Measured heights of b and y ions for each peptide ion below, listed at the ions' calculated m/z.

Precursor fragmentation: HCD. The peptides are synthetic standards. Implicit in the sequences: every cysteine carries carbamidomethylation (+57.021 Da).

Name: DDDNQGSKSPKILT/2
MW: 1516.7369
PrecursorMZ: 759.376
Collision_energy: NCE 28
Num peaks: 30
120.0655 2 y1
231.0612 8 b2
233.1496 13 y2
346.0881 9 b3
346.2336 2 y3
460.1310 13 b4
474.1887 1 b9^2
474.3286 2 y4
522.7151 2 b10^2
529.8138 3 y10^2
571.3813 13 y5
586.7626 19 b11^2
586.8353 6 y11^2
588.1896 16 b5
643.3046 100 b12^2
644.3488 15 y12^2
645.2111 4 b6
658.4134 9 y6
699.8466 65 b13^2
701.8622 6 y13^2
732.2431 4 b7
786.5084 4 y7
860.3381 4 b8
873.5404 3 y8
930.5618 13 y9
947.3701 19 b9
1044.4229 2 b10
1058.6205 2 y10
1172.5178 8 b11
1285.6019 4 b12

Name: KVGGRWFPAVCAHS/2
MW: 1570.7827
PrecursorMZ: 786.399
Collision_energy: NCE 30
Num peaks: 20
243.1088 100 y2
314.1459 31 y3
474.1765 43 y4
498.3147 10 b5
500.2798 9 b9^2
549.8140 9 b10^2
573.2449 5 y5
629.8293 19 b11^2
644.2820 7 y6
644.3062 7 y11^2
665.3479 33 b12^2
672.8170 18 y12^2
722.3511 13 y13^2
733.8773 90 b13^2
741.3348 26 y7
831.4624 37 b7
999.5523 20 b9
1098.6207 42 b10
1258.6514 8 b11
1329.6885 51 b12

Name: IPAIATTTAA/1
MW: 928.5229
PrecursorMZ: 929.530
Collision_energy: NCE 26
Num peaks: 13
211.1441 14 b2
262.1397 6 y3
282.1812 100 b3
363.1874 4 y4
395.2653 54 b4
466.3024 92 b5
535.2722 9 y6
567.3501 52 b6
648.3563 11 y7
668.3978 34 b7
769.4454 25 b8
816.4462 25 y9
840.4825 62 b9

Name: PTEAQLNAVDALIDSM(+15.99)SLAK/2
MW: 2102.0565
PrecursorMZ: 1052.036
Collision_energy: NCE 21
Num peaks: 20
147.1128 29 y1
218.1499 29 y2
328.1503 32 b3
418.2660 31 y4
527.2460 75 b5
640.3301 96 b6
754.3730 41 b7
767.3604 94 y7
825.4101 41 b8
880.4445 91 y8
924.4785 100 b9
952.9854 38 y18^2
1039.5055 84 b10
1064.5657 53 y10
1179.5925 90 y11
1278.6610 79 y12
1336.7107 51 b13
1349.6981 54 y13
1451.7377 39 b14
1463.7410 64 y14

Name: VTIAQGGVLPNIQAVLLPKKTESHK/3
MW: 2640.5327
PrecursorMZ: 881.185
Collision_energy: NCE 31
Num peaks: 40
147.1128 2 y1
201.1234 22 b2
284.1717 3 y2
314.2074 9 b3
371.2037 7 y3
385.2445 17 b4
477.7720 3 y8^2
500.2463 2 y4
513.3031 5 b5
534.3140 1 y9^2
570.3246 3 b6
601.2940 5 y5
627.3461 2 b7
640.3903 1 y11^2
675.9088 2 y12^2
726.4145 3 b8
729.3890 4 y6
739.9381 3 y13^2
796.4802 5 y14^2
839.4985 2 b9
853.5016 3 y15^2
902.0280 100 y16^2
954.5367 41 y8
958.5700 39 y17^2
1008.1042 6 y18^2
1036.6150 18 y19^2
1050.5942 1 b11
1065.1257 58 y20^2
1067.6207 12 y9
1129.1550 12 y21^2
1164.6736 19 y22^2
1180.7048 16 y10
1221.2156 2 y23^2
1279.7732 8 y11
1350.8103 10 y12
1461.8424 3 b15
1478.8689 8 y13
1591.9530 2 y14
1705.9960 2 y15
1803.0487 9 y16

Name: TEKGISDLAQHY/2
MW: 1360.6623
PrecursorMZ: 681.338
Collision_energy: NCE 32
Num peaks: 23
182.0812 6 y1
231.0975 22 b2
319.1401 100 y2
359.1925 8 b3
416.2140 32 b4
447.1987 16 y3
458.2427 3 b9^2
518.2358 21 y4
529.2980 24 b5
566.2933 83 y10^2
590.8015 11 b11^2
616.3301 4 b6
630.8146 7 y11^2
631.3198 23 y5
731.3570 9 b7
746.3468 15 y6
833.3788 73 y7
844.4411 6 b8
915.4782 9 b9
946.4629 17 y8
1003.4843 97 y9
1043.5367 21 b10
1131.5793 31 y10

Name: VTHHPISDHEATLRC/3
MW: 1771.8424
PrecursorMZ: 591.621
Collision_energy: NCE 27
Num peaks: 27
179.0485 13 y1
201.1234 4 b2
335.1496 2 y2
338.1823 22 b3
443.7136 21 y7^2
444.2221 8 b8^2
448.2337 6 y3
475.2412 20 b4
501.2271 5 y8^2
512.7516 19 b9^2
544.7431 11 y9^2
549.2814 13 y4
577.2729 28 b10^2
612.7914 5 b11^2
620.3185 35 y5
649.8115 100 y11^2
685.3780 3 b6
718.3410 49 y12^2
749.3610 25 y6
786.8704 13 y13^2
797.9079 3 b14^2
837.3943 3 y14^2
886.4200 6 y7
887.4370 12 b8
1088.4789 5 y9
1201.5630 4 y10
1298.6157 2 y11

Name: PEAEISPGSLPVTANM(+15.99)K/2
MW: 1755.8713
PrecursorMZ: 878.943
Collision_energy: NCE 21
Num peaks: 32
147.1128 2 y1
227.1026 16 b2
294.1482 4 y2
298.1397 20 b3
408.1911 14 y3
427.1823 56 b4
479.2282 8 y4
540.2664 83 b5
565.7974 3 y11^2
580.2759 22 y5
627.2985 97 b6
665.8554 1 y13^2
679.3444 1 y6
724.3512 3 b7
730.3767 1 y14^2
765.8953 11 y15^2
776.3971 60 y7
781.3727 5 b8
830.4166 1 y16^2
868.4047 9 b9
889.4811 11 y8
976.5132 5 y9
981.4888 31 b10
1033.5347 7 y10
1130.5874 100 y11
1177.6100 9 b12
1217.6195 71 y12
1278.6576 3 b13
1330.7035 16 y13
1349.6947 5 b14
1459.7461 4 y14
1530.7832 4 y15

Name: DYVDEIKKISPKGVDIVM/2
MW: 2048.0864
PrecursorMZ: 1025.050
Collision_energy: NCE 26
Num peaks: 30
150.0583 1 y1
249.1267 3 y2
279.0975 5 b2
378.1660 3 b3
493.1929 3 b4
622.2355 12 b5
633.3276 4 y6
657.8943 1 y12^2
708.8903 2 b12^2
714.4363 2 y13^2
735.3196 6 b6
737.4010 1 b13^2
761.4226 1 y7
778.9576 6 y14^2
786.9352 13 b14^2
836.4711 4 y15^2
844.4487 33 b15^2
858.4753 12 y8
886.0053 4 y16^2
900.9907 61 b16^2
945.5074 16 y9
950.5250 100 b17^2
967.5370 10 y17^2
991.5095 8 b8
1058.5914 7 y10
1104.5935 15 b9
1186.6864 8 y11
1191.6256 8 b10
1314.7814 4 y12
1416.7733 1 b12

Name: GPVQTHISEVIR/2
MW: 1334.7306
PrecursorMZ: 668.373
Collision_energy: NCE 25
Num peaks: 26
155.0815 32 b2
175.1190 30 y1
254.1499 29 b3
288.2030 10 y2
382.2085 34 b4
387.2714 23 y3
427.2481 5 y7^2
477.7720 9 y8^2
483.2562 26 b5
516.3140 13 y4
524.7747 3 b10^2
541.8013 63 y9^2
591.3355 29 y10^2
603.3461 81 y5
620.3151 34 b6
639.8619 31 y11^2
716.4301 62 y6
733.3992 50 b7
820.4312 7 b8
853.4890 97 y7
949.4738 16 b9
954.5367 100 y8
1048.5422 10 b10
1082.5953 46 y9
1161.6262 17 b11
1181.6637 19 y10

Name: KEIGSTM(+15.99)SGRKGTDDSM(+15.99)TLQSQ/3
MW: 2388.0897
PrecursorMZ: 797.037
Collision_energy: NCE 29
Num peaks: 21
147.0764 57 y1
234.1084 100 y2
258.1448 7 b2
362.1670 21 y3
371.2289 9 b3
475.2511 4 y4
576.2988 3 y5
732.8592 5 b14^2
770.3570 11 y14^2
790.3727 16 b15^2
810.3662 4 y7
833.8887 5 b16^2
907.4064 8 b17^2
907.4189 8 b9
957.9302 13 b18^2
1009.9413 8 y19^2
1014.4722 44 b19^2
1066.4834 9 y20^2
1078.5016 38 b20^2
1122.0176 15 b21^2
1131.0046 12 y21^2

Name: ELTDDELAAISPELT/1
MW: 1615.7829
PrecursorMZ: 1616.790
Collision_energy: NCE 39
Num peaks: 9
120.0655 8 y1
233.1496 12 y2
243.1339 100 b2
344.1816 21 b3
459.2449 16 y4
574.2355 77 b5
703.2781 39 b6
816.3622 11 b7
887.3993 9 b8

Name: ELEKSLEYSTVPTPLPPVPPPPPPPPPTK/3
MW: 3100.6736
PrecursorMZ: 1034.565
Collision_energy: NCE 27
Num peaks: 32
147.1128 2 y1
243.1339 1 b2
367.2158 3 y7^2
415.7422 4 y8^2
442.2660 4 y4
464.2686 23 y9^2
512.7949 16 y10^2
539.3188 8 y5
561.3213 69 y11^2
636.3715 6 y6
700.3876 1 b6
707.9083 100 y14^2
733.4243 20 y7
812.9767 3 y16^2
829.4302 2 b7
830.4771 10 y8
844.4431 1 b15^2
892.9695 1 b16^2
912.0269 4 y18^2
927.5298 29 y9
992.4935 4 b8
1024.5826 6 y10
1079.5255 2 b9
1121.6354 16 y11
1180.5732 2 b10
1220.7037 2 y12
1279.6416 19 b11
1317.7566 3 y13
1414.8093 7 y14
1477.7421 3 b13
1687.8789 10 b15
1981.0529 3 b18

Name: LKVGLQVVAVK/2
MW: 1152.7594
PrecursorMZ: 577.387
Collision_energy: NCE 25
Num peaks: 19
147.1128 10 y1
242.1863 44 b2
246.1812 6 y2
317.2183 6 y3
341.2547 16 b3
398.2762 2 b4
416.2867 4 y4
456.7975 2 y9^2
511.3603 5 b5
515.3552 4 y5
520.8450 24 y10^2
643.4138 7 y6
738.4872 2 b7
756.4978 4 y7
813.5193 43 y8
837.5557 6 b8
908.5928 10 b9
912.5877 100 y9
1007.6612 14 b10